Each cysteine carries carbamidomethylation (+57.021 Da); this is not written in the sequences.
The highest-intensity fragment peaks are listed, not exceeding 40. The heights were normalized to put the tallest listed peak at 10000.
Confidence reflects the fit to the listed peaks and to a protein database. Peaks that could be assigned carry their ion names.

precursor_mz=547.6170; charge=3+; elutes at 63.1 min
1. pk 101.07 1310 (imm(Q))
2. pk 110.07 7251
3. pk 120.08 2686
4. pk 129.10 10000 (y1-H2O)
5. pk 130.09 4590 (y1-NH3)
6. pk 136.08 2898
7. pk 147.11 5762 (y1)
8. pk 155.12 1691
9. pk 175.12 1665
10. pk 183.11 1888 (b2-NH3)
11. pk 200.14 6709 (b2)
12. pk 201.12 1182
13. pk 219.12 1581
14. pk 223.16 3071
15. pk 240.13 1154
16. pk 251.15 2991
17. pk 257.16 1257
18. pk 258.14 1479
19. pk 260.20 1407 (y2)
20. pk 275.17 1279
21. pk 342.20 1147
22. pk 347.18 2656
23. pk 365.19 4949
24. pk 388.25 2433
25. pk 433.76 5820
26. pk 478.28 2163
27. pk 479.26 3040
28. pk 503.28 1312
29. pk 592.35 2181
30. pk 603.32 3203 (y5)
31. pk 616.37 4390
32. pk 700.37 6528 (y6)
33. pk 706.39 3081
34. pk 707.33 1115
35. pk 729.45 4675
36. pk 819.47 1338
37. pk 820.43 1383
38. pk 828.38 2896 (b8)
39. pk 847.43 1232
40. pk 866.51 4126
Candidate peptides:
* KAQVGDDNLPPDMIK - 90%
Chemical formula: C70H117N19O24S; Calculated mass: 1639.8240 Da; Mass error: +3.2 ppm; Bonds covered: 6 of 14; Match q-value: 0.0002; Protein: ATP-dependent protease ATP-binding subunit (hslU, A0AAI8QFP7); Protein's organism: Helicobacter cinaedi; Neutral mass: 1639.829 Da
Further peaks fit a co-eluting peptide: NIHIIDLQK, charge 2, m/z 547.32; its peaks: 275.17 y2, 365.19 b3, 388.25 y3, 478.28 b4, 503.28 y4, 616.37 y5, 706.39 b6, 729.45 y6, 819.47 b7, 866.51 y7

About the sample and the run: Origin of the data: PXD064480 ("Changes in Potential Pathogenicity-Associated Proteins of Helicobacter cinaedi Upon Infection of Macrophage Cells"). The sample under study is from Helicobacter cinaedi CCUG 18818 = ATCC BAA-847. Proteome of Helicobacter cinaedi strain BAA-847 was profiled under standard culture conditions and after 24 h infection of M1-type macrophages derived from donor blood, to find proteins linked to pathogenicity and foam cell formation. Enzyme: trypsin. Recorded on Q Exactive HF.